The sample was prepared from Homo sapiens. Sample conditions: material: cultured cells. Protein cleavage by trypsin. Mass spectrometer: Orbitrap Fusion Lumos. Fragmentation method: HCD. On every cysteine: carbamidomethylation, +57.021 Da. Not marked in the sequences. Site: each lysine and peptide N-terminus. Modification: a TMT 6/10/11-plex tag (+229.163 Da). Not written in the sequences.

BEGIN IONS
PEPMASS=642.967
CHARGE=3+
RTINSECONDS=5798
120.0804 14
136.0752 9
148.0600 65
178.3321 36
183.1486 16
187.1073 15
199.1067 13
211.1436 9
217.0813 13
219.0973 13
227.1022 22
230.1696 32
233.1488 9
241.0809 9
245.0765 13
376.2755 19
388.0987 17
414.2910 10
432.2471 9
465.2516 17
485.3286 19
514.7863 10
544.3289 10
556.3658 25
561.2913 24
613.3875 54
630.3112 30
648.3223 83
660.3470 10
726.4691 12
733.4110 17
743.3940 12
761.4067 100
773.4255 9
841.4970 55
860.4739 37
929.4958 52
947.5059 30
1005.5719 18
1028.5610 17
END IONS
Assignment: AMESLVSVMTDEEGAE (prob. 99%)
Molecular formula: C76[13C]4H132N17[15N]O32S2
Calculated monoisotopic mass: 1925.8801 Da
Intensity explained: 57%
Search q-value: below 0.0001
Observed mass: 1925.879 Da
Fragment matches: [(148.0600, "y1"), (187.1073, "int VS"), (217.0813, "int ES"), (219.0973, "y2"), (230.1696, "tag ion"), (245.0765, "int DE"), (432.2471, "b2"), (561.2913, "b3"), (630.3112, "b4-H2O"), (648.3223, "b4"), (733.4110, "a5"), (743.3940, "b5-H2O"), (761.4067, "b5"), (860.4739, "b6"), (929.4958, "b7-H2O"), (947.5059, "b7"), (1028.5610, "b8-H2O")]